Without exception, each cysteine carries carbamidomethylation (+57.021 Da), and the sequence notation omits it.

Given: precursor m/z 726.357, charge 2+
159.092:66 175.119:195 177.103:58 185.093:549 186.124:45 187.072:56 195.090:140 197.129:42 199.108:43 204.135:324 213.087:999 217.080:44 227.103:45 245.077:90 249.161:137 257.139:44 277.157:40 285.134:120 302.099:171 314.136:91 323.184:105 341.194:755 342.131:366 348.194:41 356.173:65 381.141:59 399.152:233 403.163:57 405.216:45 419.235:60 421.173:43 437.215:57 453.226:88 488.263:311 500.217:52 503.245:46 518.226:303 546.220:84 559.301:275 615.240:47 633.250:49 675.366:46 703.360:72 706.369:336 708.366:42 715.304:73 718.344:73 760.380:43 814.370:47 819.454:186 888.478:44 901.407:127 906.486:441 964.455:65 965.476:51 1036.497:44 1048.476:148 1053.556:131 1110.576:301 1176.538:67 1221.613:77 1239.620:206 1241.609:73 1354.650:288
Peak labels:
204.14 y2
341.19 y3
488.26 y4
559.30 y5
706.37 y6
819.45 y7
906.49 y8
1053.56 y9
1110.58 y10
1239.62 y11
1354.65 y12
213.09 b2
342.13 b3
399.15 b4
546.22 b5
633.25 b6
186.12 y2-H2O
323.18 y3-H2O
888.48 y8-H2O
1221.61 y11-H2O
381.14 b4-H2O
615.24 b6-H2O
185.09 a2
314.14 a3
518.23 a5
187.07 internal EG
195.09 internal HG
245.08 internal DE
257.14 internal FH-CO
285.13 internal FH
302.10 internal DEG
348.19 internal FSL
356.17 internal AFH
405.22 internal GFSL
421.17 internal EGFS
503.25 internal FAFH
Leading candidate: PDEGFSLFAFHGK 90%
Formula: C69H94N16O19; Calculated mass: 1450.6881 Da; Bonds covered: 11 of 12; Species: Bombyx mori; Cleavage: one end was not made by the enzyme; Order not shown by the fragments: G12-K13

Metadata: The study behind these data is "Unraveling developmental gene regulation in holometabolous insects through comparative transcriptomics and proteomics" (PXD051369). Organism: Bombyx mori. Cryo-milled whole animals lysed in LDS/DTT, short NuPAGE gel run, in-gel trypsin digestion, C18 StageTips; 50 cm C18 nanoLC, Orbitrap Exploris 480, positive mode, top-20 DDA; MaxQuant LFQ. Conditions of this sample: material: whole animal; time: pupa, day 3 post-pupation; stage: pupa. Peptides were generated by digestion with trypsin. Spectra were acquired by HCD fragmentation; the instrument was Orbitrap Exploris 480.